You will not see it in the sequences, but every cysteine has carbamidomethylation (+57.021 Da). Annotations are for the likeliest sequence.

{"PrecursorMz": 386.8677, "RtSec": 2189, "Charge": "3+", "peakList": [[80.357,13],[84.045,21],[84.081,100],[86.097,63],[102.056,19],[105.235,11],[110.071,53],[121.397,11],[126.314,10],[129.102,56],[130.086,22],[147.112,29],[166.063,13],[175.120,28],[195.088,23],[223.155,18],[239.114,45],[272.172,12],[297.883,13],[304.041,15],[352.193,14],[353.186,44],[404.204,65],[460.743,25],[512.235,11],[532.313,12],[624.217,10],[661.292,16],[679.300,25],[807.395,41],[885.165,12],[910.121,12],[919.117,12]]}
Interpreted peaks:
| m/z | ion |
|---|---|
| 147.112 | y1 +K |
| 807.395 | y6 |
| 404.204 | y6²⁺ |
| 460.743 | y7²⁺ +I |
| 353.186 | y8³⁺ +H |
| 239.114 | b2 +TH |
| 352.193 | b3 +I |
| 129.102 | y1-H2O |
| 130.086 | y1-NH3 |
| 661.292 | PYRED internal |
| 84.045 | imm E-H2O |
| 84.081 | imm K-NH3 |
| 86.097 | imm L/I |
| 102.056 | imm E |
| 110.071 | imm H |
Candidate: THIPYREDK (leaning)
Measured neutral mass: 1157.581 Da

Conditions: Protein cleavage by trypsin. Spectra from Q Exactive HF, fragmentation method HCD.